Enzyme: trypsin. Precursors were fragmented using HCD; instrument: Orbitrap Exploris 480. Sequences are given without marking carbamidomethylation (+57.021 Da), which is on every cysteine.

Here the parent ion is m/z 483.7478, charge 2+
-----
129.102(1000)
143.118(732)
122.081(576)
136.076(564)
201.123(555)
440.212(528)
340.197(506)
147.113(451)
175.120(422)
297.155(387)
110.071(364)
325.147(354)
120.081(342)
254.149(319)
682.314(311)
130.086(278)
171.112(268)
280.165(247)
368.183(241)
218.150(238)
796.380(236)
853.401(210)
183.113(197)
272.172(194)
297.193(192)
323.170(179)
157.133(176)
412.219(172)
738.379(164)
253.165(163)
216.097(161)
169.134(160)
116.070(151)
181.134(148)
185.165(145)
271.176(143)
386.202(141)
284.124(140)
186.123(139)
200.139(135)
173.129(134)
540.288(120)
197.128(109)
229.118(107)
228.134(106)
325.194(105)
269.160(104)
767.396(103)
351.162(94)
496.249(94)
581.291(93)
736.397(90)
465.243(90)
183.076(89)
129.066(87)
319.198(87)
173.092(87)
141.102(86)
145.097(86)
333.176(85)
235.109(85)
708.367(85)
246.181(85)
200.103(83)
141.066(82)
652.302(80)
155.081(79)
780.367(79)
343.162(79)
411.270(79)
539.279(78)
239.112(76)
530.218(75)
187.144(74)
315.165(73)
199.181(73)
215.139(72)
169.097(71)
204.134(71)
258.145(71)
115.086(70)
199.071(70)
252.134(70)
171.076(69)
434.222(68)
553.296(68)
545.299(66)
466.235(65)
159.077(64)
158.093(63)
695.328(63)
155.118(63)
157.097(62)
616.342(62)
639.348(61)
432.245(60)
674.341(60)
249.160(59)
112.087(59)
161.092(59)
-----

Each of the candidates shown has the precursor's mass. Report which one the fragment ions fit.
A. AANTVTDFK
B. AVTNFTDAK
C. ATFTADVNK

AVTNFTDAK, choice B. Number of matched b and y ions: 1 for A, 9 for B and 2 for C.

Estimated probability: 99%
Assignments: 120.081 immonium F, 129.102 y(1)-H2O, 130.086 y(1)-NH3, 143.118 a(2), 147.113 y(1), 171.112 b(2), 200.139 y(2)-H2O, 201.123 y(2)-NH3, 218.150 y(2), 254.149 b(3)-H2O, 315.165 y(3)-H2O, 333.176 y(3), 386.202 b(4), 434.222 y(4), 581.291 y(5), 695.328 y(6), 796.380 y(7)